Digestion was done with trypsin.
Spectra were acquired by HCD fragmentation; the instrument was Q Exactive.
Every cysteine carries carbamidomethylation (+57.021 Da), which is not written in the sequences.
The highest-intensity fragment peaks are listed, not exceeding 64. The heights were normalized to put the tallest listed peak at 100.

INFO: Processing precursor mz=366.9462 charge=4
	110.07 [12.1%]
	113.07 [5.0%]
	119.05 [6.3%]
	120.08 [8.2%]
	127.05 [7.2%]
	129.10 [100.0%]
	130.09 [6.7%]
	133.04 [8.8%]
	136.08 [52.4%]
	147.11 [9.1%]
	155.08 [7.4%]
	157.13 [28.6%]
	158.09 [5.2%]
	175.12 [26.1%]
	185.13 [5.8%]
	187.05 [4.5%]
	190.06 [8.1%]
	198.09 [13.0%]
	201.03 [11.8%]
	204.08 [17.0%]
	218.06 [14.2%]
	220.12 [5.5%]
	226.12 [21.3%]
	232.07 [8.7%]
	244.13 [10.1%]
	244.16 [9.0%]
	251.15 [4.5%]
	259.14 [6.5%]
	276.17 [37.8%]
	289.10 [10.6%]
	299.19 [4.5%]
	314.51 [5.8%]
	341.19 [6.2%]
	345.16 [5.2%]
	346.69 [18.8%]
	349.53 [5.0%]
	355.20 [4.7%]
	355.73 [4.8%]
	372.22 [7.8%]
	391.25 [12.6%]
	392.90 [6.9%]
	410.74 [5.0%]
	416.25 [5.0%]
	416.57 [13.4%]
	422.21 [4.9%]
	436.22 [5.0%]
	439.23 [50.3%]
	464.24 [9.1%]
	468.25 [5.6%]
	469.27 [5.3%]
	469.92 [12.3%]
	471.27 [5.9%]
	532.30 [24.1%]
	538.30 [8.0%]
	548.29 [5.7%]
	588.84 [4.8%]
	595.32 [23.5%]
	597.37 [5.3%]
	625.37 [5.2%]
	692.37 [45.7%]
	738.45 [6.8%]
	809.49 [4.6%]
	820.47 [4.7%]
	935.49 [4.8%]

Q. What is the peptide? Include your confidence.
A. GCALKDKPGVYTR (prob. 0.99)

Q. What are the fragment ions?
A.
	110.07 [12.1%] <?>
	113.07 [5.0%] <?>
	119.05 [6.3%] <?>
	120.08 [8.2%] <?>
	127.05 [7.2%] <?>
	129.10 [100.0%] <?>
	130.09 [6.7%] <?>
	133.04 [8.8%] <imm(C(cam))>
	136.08 [52.4%] <imm(Y)>
	147.11 [9.1%] <?>
	155.08 [7.4%] <int. PG>
	157.13 [28.6%] <int. AL-CO>
	158.09 [5.2%] <y1-NH3>
	175.12 [26.1%] <y1>
	185.13 [5.8%] <int. AL>
	187.05 [4.5%] <?>
	190.06 [8.1%] <a2>
	198.09 [13.0%] <?>
	201.03 [11.8%] <?>
	204.08 [17.0%] <int. CA-CO>
	218.06 [14.2%] <b2>
	220.12 [5.5%] <y3(2+)>
	226.12 [21.3%] <?>
	232.07 [8.7%] <int. CA>
	244.13 [10.1%] <int. KD>
	244.16 [9.0%] <?>
	251.15 [4.5%] <?>
	259.14 [6.5%] <y2-NH3>
	276.17 [37.8%] <y2>
	289.10 [10.6%] <b3>
	299.19 [4.5%] <?>
	314.51 [5.8%] <?>
	341.19 [6.2%] <?>
	345.16 [5.2%] <int. CAL>
	346.69 [18.8%] <y6(2+)>
	349.53 [5.0%] <?>
	355.20 [4.7%] <y9(3+)>
	355.73 [4.8%] <?>
	372.22 [7.8%] <int. KDK>
	391.25 [12.6%] <?>
	392.90 [6.9%] <y10(3+)>
	410.74 [5.0%] <y7(2+)>
	416.25 [5.0%] <?>
	416.57 [13.4%] <y11(3+)>
	422.21 [4.9%] <y3-NH3>
	436.22 [5.0%] <?>
	439.23 [50.3%] <y3>
	464.24 [9.1%] <b9(2+)>
	468.25 [5.6%] <y8(2+)>
	469.27 [5.3%] <?>
	469.92 [12.3%] <y12(3+)>
	471.27 [5.9%] <?>
	532.30 [24.1%] <y9(2+)>
	538.30 [8.0%] <y4>
	548.29 [5.7%] <?>
	588.84 [4.8%] <y10(2+)>
	595.32 [23.5%] <y5>
	597.37 [5.3%] <?>
	625.37 [5.2%] <?>
	692.37 [45.7%] <y6>
	738.45 [6.8%] <?>
	809.49 [4.6%] <?>
	820.47 [4.7%] <y7>
	935.49 [4.8%] <y8>

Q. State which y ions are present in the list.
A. y1, y2, y3, y4, y5, y6, y7, y8, y9, y10, y11 and y12.

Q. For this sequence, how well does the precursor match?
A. Against the calculated m/z of 366.9461, the error is +0.1 ppm.

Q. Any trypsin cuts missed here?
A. 1 missed: after K5.